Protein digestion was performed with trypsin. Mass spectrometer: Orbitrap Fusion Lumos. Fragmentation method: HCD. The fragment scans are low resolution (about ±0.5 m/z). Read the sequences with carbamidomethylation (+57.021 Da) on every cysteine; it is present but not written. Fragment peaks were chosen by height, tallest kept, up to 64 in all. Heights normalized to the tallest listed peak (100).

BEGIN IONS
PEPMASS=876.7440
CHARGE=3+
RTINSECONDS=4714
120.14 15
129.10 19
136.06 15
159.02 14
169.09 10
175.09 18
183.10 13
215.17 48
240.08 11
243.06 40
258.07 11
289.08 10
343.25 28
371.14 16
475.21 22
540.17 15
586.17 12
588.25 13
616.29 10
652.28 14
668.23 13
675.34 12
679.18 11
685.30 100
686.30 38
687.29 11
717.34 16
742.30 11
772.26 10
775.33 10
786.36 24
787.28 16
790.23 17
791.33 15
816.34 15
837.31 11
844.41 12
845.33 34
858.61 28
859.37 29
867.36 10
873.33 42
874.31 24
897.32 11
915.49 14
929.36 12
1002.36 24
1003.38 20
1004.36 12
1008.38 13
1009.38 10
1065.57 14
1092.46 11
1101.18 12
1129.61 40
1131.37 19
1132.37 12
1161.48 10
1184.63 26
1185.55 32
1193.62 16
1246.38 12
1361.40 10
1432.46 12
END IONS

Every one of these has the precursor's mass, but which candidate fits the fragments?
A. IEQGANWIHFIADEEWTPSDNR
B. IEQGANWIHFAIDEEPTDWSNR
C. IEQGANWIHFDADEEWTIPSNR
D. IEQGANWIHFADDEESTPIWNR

D (IEQGANWIHFADDEESTPIWNR). Matches among the b and y ions: 15 for A, 15 for B, 19 for C and 23 for D.

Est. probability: 99%
Peak labels: 120.14 imm. F | 159.02 imm. W | 175.09 y1 | 215.17 a2 | 243.06 b2 | 289.08 y2 | 343.25 y5 2+ or a3 | 371.14 b3 | 475.21 y3 | 588.25 y4 | 685.30 y5 | 686.30 y5 13C | 786.36 y6 | 787.28 y6 13C | 790.23 y13 2+ or y20-H2O 3+ | 859.37 y14 2+ | 873.33 y7 | 874.31 y7 13C | 915.49 y15 2+ | 1002.36 y8 | 1008.38 y16 2+ | 1065.57 y17 2+ | 1101.18 y18 2+ | 1129.61 y19 2+ | 1131.37 y9 | 1132.37 y9 13C | 1161.48 b20-H2O 2+ | 1184.63 y20-H2O 2+ | 1193.62 y20 2+ | 1246.38 y10 | 1361.40 y11 | 1432.46 y12